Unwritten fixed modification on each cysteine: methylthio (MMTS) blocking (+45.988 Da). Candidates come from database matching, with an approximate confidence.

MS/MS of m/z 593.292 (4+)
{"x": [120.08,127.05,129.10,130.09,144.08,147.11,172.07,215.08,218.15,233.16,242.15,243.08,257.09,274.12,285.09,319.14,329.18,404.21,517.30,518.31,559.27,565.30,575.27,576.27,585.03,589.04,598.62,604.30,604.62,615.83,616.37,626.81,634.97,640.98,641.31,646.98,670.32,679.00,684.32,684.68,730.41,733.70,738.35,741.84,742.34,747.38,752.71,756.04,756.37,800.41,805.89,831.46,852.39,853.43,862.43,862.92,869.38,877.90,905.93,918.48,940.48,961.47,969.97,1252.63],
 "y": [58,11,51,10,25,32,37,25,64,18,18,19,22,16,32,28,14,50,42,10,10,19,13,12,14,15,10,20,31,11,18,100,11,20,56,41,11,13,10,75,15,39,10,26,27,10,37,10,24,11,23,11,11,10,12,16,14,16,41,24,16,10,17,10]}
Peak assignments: y1 147.11, y2 218.15, y4 404.21, y5 517.30, y6 616.37, y7 730.41, y8 831.46, y9 918.48, y12++ 615.83, y13++ 684.32, y14++ 741.84, y15++ 805.89, y16++ 862.43, y17++ 905.93, y17+++ 604.30, y18++ 969.97, y18+++ 646.98, y19+++ 684.68, y20+++ 733.70, y21+++ 752.71, b2 172.07, b3 319.14, b16++ 877.90, y1-H2O 129.10, y1-NH3 130.09, y3-H2O 329.18, y16-H2O++ 853.43, y18-NH3++ 961.47, b16-NH3++ 869.38, a2 144.08, p-NH3++++ 589.04, int(IQ) 242.15, immonium F 120.08, y14++ M+1 742.34
Candidates, best first:
* NGFIQSLKDDPSQSTNVLGEAK and a sodium ion in place of a proton (+21.982 Da), position not fixed by the fragments, probability 90%
From protein: Immunoglobulin G-binding protein A (spa, P38507); Organism: Staphylococcus aureus

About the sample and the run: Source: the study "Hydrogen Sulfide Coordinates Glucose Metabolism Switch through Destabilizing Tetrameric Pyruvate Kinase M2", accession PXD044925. Taxonomy: Homo sapiens. Sample conditions: strain: MDA-MB-231; material: cell lysate; treatment: sodium hydrosulfide (NaHS); dose: 100 nM for 30 min; extract: anti-PKM2 immunoprecipitation. Peptides were produced with trypsin as the protease. Method used for fragmentation: HCD.